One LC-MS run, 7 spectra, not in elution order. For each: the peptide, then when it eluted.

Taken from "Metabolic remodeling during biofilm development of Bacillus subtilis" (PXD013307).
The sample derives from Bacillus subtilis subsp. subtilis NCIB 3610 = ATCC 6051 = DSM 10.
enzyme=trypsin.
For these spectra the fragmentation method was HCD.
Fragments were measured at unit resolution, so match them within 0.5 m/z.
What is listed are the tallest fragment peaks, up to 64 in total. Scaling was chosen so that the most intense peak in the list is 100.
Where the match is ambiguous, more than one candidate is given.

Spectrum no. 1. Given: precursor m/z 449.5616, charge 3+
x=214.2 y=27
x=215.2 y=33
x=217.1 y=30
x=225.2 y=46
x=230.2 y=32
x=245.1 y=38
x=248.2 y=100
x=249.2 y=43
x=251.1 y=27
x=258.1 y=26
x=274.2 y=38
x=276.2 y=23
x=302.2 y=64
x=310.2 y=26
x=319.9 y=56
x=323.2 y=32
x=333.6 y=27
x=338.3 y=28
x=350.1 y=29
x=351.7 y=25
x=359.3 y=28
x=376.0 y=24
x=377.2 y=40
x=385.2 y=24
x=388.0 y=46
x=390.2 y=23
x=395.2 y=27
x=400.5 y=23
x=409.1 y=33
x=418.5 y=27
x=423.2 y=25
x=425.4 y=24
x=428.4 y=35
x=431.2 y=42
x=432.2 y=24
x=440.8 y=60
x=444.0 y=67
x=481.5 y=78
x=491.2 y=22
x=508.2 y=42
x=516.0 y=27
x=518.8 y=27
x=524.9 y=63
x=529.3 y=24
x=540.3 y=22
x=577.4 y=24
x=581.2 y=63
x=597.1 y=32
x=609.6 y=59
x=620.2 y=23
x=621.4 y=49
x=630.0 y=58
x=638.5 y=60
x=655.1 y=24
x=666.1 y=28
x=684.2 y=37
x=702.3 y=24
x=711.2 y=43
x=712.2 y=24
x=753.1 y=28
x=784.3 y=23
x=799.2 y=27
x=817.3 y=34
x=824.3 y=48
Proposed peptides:
- ANLSHLNGYETK	0.99
Fragment assignments:
248.2: y2
377.2: y3
540.3: y4
597.1: y5
711.2: y6
824.3: y7
481.5: y8++
524.9: y9++
581.2: y10++
388.0: y10+++
638.5: y11++
376.0: b7++
712.2: y6 isotope
Elution time: 22.9 minutes

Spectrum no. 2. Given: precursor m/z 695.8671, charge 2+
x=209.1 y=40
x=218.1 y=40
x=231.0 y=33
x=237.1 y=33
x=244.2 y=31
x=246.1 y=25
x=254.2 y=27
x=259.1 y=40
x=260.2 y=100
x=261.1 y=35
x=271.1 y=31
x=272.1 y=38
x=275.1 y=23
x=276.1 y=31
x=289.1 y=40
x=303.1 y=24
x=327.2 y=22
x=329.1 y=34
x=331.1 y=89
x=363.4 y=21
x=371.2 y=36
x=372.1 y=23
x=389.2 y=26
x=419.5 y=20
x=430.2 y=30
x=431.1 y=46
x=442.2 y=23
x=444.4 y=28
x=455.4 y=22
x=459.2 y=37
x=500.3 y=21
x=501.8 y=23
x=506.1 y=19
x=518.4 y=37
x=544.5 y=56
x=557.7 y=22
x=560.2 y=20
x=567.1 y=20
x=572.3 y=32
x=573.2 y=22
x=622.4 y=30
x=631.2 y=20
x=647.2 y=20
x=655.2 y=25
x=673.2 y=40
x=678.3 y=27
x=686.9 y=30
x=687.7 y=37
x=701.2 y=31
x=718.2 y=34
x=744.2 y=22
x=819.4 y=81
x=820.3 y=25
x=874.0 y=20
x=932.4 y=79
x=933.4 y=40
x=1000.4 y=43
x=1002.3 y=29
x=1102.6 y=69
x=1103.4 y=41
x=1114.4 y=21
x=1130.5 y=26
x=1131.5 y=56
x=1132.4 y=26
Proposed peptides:
- KC(cam)GILTAEEELK	0.99
Fragment assignments:
260.2: y2
389.2: y3
518.4: y4
647.2: y5
718.2: y6
819.4: y7
932.4: y8
1102.6: y10
289.1: b2
459.2: b4
572.3: b5
1002.3: b9
501.8: b9++
1131.5: b10
271.1: b2-H2O
272.1: b2-NH3
329.1: b3-NH3
442.2: b4-NH3
1114.4: b10-NH3
686.9: p-H2O++
820.3: y7 isotope
933.4: y8 isotope
1103.4: y10 isotope
1132.4: b10 isotope
Elution time: 31.9 minutes

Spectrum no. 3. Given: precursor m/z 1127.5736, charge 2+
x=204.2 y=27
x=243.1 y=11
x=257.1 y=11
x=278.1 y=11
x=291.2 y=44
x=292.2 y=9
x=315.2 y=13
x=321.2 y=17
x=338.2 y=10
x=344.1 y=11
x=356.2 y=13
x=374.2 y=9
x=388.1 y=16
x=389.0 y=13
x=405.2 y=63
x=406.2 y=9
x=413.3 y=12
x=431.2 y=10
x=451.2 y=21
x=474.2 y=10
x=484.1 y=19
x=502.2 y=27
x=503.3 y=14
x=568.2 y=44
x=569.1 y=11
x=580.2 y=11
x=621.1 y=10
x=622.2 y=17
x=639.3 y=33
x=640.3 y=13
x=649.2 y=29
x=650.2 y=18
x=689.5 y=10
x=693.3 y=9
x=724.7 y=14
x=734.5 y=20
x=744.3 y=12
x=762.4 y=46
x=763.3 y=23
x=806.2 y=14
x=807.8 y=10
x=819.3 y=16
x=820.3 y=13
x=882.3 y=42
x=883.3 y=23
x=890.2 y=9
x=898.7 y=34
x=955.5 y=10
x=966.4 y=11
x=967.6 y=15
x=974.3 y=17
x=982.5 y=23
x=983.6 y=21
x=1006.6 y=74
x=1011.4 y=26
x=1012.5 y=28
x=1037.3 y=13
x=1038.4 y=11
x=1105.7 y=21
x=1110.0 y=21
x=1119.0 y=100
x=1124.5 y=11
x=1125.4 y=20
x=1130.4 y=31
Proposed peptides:
- LESERETEFQQALIEIYR	0.99
Fragment assignments:
338.2: y2
451.2: y3
580.2: y4
693.3: y5
898.7: y14++
1006.6: y16++
243.1: b2
744.3: b6
974.3: b8
321.2: y2-NH3
431.2: a4
1119.0: p-H2O++
Elution time: 49.6 minutes

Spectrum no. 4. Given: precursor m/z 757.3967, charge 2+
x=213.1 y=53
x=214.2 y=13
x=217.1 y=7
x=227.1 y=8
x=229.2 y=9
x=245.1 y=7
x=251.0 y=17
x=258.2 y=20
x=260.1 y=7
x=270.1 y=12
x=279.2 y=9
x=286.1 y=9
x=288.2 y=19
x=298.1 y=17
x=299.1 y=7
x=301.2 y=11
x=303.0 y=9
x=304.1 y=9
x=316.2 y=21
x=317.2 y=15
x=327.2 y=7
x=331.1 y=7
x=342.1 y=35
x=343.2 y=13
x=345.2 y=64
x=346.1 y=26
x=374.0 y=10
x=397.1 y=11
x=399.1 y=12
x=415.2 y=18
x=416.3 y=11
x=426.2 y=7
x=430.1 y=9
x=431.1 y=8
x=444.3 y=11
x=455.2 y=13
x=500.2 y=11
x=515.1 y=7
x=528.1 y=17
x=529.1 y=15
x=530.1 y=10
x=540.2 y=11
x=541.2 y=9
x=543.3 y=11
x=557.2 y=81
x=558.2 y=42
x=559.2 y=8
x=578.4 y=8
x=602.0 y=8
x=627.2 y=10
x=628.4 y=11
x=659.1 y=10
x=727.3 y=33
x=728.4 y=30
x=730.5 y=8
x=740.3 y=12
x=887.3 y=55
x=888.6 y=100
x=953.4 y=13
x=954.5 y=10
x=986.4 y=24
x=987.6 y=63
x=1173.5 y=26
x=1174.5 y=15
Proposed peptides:
- LVEWVC(cam)GIPDGLR	0.99
Fragment assignments:
288.2: y2
345.2: y3
557.2: y5
727.3: y7
887.3: y8
444.3: y8++
986.4: y9
213.1: b2
342.1: b3
528.1: b4
627.2: b5
270.1: y2-H2O
327.2: y3-H2O
540.2: y5-NH3
500.2: a4
Elution time: 51.7 minutes

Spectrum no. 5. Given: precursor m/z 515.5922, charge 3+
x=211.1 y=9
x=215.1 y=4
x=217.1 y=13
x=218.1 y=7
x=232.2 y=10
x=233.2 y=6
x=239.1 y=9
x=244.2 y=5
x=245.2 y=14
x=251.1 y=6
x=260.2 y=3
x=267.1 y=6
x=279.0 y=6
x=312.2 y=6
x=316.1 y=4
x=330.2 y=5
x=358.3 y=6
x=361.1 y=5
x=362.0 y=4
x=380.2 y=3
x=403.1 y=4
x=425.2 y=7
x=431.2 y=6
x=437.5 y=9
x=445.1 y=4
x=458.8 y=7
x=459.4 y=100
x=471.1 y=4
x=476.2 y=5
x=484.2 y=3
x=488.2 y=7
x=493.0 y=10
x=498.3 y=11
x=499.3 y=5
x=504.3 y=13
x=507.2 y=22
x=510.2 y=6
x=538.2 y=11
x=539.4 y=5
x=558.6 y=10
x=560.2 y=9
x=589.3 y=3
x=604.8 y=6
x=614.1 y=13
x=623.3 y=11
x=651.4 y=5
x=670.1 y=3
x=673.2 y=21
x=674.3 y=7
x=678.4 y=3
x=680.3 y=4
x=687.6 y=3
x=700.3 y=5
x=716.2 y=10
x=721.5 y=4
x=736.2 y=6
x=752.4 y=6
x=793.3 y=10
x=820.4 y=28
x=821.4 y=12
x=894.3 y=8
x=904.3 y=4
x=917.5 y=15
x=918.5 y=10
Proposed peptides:
- NGEELEHFLDTIK	0.99
Fragment assignments:
260.2: y2
361.1: y3
476.2: y4
589.3: y5
437.5: y7++
558.6: y9++
623.3: y10++
716.2: y12++
459.4: y4-NH3
493.0: y8-H2O++
Elution time: 48.1 minutes

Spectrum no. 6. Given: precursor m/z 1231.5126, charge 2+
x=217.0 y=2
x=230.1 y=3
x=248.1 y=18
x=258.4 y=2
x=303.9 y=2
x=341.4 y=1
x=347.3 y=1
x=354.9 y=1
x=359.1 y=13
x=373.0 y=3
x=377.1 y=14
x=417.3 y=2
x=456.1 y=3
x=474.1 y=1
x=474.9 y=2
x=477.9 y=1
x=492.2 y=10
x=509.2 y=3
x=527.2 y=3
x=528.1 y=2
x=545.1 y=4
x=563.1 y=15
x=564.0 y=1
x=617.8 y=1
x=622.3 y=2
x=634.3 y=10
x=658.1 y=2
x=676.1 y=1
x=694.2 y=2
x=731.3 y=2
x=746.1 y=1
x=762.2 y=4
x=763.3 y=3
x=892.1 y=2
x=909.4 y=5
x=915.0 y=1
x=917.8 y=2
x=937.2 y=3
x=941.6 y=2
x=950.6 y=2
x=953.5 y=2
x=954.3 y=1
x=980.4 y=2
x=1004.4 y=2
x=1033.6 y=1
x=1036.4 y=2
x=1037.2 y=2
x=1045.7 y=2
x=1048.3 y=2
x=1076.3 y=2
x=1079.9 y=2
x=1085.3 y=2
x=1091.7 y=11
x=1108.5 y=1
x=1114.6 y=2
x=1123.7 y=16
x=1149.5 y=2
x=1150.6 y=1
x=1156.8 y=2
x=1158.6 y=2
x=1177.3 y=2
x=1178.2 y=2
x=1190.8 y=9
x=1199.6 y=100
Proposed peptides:
- TDSSTAMQDMREEAM(ox)QAADETK	0.95
Fragment assignments:
248.1: y2
377.1: y3
634.3: y6
762.2: y7
909.4: y8
980.4: y9
1123.7: y20++
694.2: b7
937.2: b9
230.1: y2-H2O
359.1: y3-H2O
1114.6: y20-H2O++
373.0: b4-H2O
545.1: b6-H2O
492.2: b5 or y4
563.1: y5 or b6
Elution time: 36.7 minutes

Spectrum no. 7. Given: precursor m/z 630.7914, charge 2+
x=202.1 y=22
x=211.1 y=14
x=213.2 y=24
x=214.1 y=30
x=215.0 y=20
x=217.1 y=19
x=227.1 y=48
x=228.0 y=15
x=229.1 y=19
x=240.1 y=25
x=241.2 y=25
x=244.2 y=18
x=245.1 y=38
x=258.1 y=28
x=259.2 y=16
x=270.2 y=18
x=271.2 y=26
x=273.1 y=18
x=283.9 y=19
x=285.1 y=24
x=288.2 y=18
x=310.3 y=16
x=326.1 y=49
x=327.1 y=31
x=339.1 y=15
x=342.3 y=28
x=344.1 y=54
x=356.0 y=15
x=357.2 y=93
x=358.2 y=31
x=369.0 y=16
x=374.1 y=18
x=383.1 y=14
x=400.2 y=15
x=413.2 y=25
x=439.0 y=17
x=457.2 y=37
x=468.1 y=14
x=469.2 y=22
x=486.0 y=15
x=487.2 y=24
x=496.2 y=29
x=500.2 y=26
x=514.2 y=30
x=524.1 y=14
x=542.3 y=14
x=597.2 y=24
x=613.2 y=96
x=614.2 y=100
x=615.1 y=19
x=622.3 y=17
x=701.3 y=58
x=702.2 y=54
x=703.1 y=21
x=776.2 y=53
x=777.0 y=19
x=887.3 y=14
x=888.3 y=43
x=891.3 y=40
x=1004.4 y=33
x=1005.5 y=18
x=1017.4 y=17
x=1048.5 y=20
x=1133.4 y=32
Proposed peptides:
- EDEWSQEPIK	0.99
Fragment assignments:
357.2: y3
486.0: y4
614.2: y5
701.3: y6
245.1: b2
374.1: b3
339.1: y3-H2O
468.1: y4-H2O
469.2: y4-NH3
227.1: b2-H2O
356.0: b3-H2O
217.1: a2
887.3: y7 or b7-NH3
358.2: y3 isotope
615.1: y5 isotope
Elution time: 29.8 minutes